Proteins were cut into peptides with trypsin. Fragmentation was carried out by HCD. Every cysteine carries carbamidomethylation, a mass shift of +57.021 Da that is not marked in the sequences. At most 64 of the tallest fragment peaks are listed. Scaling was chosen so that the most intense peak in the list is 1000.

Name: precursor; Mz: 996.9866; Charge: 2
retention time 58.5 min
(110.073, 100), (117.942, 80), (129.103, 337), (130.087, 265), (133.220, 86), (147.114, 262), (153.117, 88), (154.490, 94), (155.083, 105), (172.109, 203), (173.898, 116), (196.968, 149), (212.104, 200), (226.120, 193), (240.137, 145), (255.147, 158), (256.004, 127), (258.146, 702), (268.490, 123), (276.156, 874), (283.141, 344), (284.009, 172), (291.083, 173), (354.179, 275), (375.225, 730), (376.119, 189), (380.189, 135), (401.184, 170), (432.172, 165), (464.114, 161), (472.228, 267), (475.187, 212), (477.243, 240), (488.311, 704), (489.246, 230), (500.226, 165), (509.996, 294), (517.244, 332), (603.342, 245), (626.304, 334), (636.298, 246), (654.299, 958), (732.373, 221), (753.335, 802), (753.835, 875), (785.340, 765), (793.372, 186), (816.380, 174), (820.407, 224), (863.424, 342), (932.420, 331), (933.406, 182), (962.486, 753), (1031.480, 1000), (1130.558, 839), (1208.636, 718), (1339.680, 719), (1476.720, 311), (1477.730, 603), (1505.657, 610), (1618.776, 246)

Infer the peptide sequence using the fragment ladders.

The neutral mass calculated from the precursor m/z 996.9866 and charge 2+ is 1991.959 Da.

Here is the y series, read from the C-terminus and starting from water plus a proton (19.018):
y1 147.114: +128.096 = K
y2 276.156: +129.042 = E
y3 375.225: +99.069 = V
y4 488.311: +113.086 = L/I
y5 603.342: +115.031 = D
y6 732.373: +129.031 = E
y7 863.424: +131.051 = M
y8 962.486: +99.062 = V
y10 1208.636: +246.150 = a gap, perhaps F + V
y11 1339.680: +131.044 = M
y12 1476.720: +137.040 = H
Step from the last y ion to MH+: 516.25 = a stretch that the mass alone does not identify

b series, N-terminal end first, starting from the mass of a proton (1.007):
b2 155.083: +154.076 = a gap, perhaps G + P
b3 212.104: +57.021 = G
b4 283.141: +71.037 = A
b5 354.179: +71.038 = A
b6 517.244: +163.065 = Y
b7 654.299: +137.055 = H
b8 785.340: +131.041 = M
b9 932.420: +147.080 = F
b10 1031.480: +99.060 = V
b11 1130.558: +99.078 = V
b(n) 1505.657: +375.099 = a stretch that the mass alone does not identify

From these steps alone: [154.076 Da]GAAYHMFVVMEDLVEK. I and L are not distinguished.

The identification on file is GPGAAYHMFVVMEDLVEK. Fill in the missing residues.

The gap of 154.076 is GP, calculated 154.074.
Whole peptide: calculated 1991.949 Da, measured 1991.959.

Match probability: 99%
Fragment ions:
- y1, 147.114
- y2, 276.156
- y3, 375.225
- y4, 488.311
- y5, 603.342
- y6, 732.373
- y7, 863.424
- y8, 962.486
- y10, 1208.636
- y11, 1339.680
- y12, 1476.720
- y13^2, 820.407
- b2, 155.083
- b3, 212.104
- b4, 283.141
- b5, 354.179
- b6, 517.244
- b7, 654.299
- b8, 785.340
- b9, 932.420
- b10, 1031.480
- b11, 1130.558
- b14, 1505.657
- b14^2, 753.335
- y1-18, 129.103
- y1-17, 130.087
- y2-18, 258.146
- b7-18, 636.298
- a4, 255.147
- a6, 489.246
- a7, 626.304
- int(PGA), 226.120
- int(MED), 376.119
- int(YHM), 432.172
- int(VMED), 475.187
- imm H, 110.073
- b14^2+i, 753.835